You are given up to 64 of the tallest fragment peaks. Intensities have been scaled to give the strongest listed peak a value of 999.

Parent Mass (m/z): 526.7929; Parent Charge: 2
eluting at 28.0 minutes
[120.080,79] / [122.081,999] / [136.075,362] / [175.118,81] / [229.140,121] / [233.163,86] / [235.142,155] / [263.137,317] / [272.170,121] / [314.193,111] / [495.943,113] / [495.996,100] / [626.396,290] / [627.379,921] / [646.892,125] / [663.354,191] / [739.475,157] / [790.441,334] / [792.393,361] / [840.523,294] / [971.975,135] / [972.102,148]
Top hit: VYYPLLER (confidence 0.90)
Modified residues: none | Molecular formula: C51H77N11O13 | Theoretical neutral mass: 1051.5702 Da | Precursor error: +1.0 ppm | Intensity explained: 41% | Bond coverage: 3 of 7 | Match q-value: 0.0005 | Precursor neutral mass: 1051.571 Da | Order taken from the database: V1-Y2, P4-E7
Labelled peaks: 136.075 -> Y immonium | 175.118 -> y(1) | 235.142 -> a(2) | 263.137 -> b(2) | 314.193 -> y(5)²⁺ | 627.379 -> y(5) | 790.441 -> y(6)

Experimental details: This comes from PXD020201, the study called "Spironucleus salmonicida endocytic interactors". Sample origin: Spironucleus salmonicida. Experimental condition: extract: native anti-HA co-immunoprecipitation eluate. Digested with trypsin. Instrument for these spectra: Orbitrap Fusion Lumos.